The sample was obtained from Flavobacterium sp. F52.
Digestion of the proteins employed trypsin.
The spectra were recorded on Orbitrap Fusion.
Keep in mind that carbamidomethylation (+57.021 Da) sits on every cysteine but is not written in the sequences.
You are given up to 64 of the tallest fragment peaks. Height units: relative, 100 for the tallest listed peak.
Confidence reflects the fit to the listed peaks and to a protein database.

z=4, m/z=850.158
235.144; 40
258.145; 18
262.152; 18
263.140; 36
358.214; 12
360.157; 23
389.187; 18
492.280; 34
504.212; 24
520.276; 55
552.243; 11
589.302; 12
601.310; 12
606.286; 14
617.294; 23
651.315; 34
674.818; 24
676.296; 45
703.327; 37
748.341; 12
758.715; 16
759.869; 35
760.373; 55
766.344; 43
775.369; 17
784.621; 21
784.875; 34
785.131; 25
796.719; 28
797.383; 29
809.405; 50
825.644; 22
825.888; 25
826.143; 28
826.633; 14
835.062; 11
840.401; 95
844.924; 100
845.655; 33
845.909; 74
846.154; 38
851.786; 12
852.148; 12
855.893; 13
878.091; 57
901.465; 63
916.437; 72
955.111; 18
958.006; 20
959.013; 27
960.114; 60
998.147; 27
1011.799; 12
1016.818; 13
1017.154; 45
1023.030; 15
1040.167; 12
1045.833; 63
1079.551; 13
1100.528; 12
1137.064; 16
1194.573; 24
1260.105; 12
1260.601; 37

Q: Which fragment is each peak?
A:
y2 262.15
y6 676.30
y7 775.37
y11²⁺ 606.29
y12²⁺ 674.82
y13²⁺ 703.33
y14²⁺ 759.87
y15²⁺ 809.41
y16²⁺ 844.92
y17²⁺ 901.47
y17³⁺ 601.31
y18²⁺ 958.01
y20²⁺ 1079.55
y21²⁺ 1137.06
y22²⁺ 1194.57
y22³⁺ 796.72
y23²⁺ 1260.11
y23³⁺ 840.40
y24³⁺ 878.09
y25³⁺ 916.44
y26³⁺ 960.11
y28³⁺ 1016.82
y29³⁺ 1045.83
y29⁴⁺ 784.62
b2 263.14
b5 520.28
b6 651.32
b7 766.34
b4-H2O 389.19
b7-H2O 748.34
a2 235.14
a5 492.28
parent-H2O⁴⁺ 845.66
parent-NH3⁴⁺ 845.91
int. SGL 258.15
int. LMD 360.16
y14²⁺ 13C 760.37
y29⁴⁺ 13C 784.88
y29⁴⁺ 13C2 785.13
parent-NH3⁴⁺ 13C 846.15
y28³⁺ 13C 1017.15

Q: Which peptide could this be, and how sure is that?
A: VYSGLMDIMDDNELLAVIGHEIGHVANNDSR
Certainty: good
Close rivals: VYSGLMDIMDDNELIAVIGHEIGHVANNDSR, speculative
These differ only by I and L, which have the same mass.